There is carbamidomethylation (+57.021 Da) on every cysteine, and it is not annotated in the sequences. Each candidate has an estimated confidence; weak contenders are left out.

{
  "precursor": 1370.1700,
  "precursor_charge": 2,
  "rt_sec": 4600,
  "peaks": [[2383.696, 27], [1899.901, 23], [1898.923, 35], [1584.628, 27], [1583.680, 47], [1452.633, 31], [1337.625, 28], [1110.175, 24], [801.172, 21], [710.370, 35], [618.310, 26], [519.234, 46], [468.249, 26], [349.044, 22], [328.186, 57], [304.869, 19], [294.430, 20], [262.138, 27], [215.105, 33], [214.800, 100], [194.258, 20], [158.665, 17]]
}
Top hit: DVILESAITTIMDFEDSVAAVDAADK (prob. 0.90)
PTMs: none | Molecular formula: C118H191N27O45S | Monoisotopic mass: 2738.3208 Da | Mass error: +1.7 ppm | Share of listed intensity explained: 46% | Bonds covered: 8 of 25 | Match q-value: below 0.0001 | Species: Mycobacterium tuberculosis | Observed mass: 2738.325 Da
Explained peaks: 215.11 = b2, 262.14 = y2, 328.19 = b3, 519.23 = y5, 618.31 = y6, 710.37 = b7-18, 1337.63 = y13, 1452.63 = y14, 1583.68 = y15

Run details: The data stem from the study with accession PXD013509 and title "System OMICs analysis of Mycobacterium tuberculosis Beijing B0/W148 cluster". Taxonomy: Mycobacterium tuberculosis. Sample details: material: cells; medium: Middlebrook 7H9 with OADC; extract: whole-cell lysate, in-gel trypsin digest. The sample was digested using trypsin. Instrument of acquisition: Q Exactive.